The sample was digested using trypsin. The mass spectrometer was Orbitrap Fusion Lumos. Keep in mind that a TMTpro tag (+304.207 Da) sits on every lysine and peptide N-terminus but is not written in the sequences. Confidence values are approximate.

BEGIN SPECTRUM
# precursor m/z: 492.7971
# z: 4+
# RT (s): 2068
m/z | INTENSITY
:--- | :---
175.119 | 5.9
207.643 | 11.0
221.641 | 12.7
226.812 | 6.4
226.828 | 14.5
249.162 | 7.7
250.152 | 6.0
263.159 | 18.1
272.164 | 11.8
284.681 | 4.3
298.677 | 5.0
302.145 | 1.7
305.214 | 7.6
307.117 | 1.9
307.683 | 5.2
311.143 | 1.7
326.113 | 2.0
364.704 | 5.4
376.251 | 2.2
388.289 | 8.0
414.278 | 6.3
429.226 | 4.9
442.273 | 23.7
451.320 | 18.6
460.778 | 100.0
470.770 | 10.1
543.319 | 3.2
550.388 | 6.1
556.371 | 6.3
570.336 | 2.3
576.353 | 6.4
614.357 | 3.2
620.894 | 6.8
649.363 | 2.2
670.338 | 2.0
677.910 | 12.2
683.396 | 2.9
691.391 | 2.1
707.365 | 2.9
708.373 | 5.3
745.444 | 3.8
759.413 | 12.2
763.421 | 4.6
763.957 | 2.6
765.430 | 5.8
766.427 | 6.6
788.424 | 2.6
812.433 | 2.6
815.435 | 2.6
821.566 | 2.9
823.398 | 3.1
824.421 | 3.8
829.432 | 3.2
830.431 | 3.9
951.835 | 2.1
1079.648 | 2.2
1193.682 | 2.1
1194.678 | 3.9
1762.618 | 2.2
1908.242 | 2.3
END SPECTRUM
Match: HTANEEKVK
Estimated probability: 0.99
Other possibilities: nothing close
Modifications: only the fixed ones
Calculated monoisotopic mass: 1967.1622 Da
Precursor mass error: -1.5 ppm
Intensity explained: 37%
Bonds covered: 7 of 8
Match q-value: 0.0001
Stretches of unproven order: E6-K7
Marked peaks: 221.641 = b1++, 263.159 = b2-H2O++, 272.164 = b2++, 298.677 = b3-H2O++, 305.214 = intact tag, 307.683 = b3++, 364.704 = b4++, 414.278 = a1, 429.226 = b5++, 442.273 = b1, 451.320 = y1, 543.319 = b2, 550.388 = y2, 556.371 = y4++, 614.357 = b3, 620.894 = y5++, 677.910 = y6++, 691.391 = internal EEK, 763.957 = y8++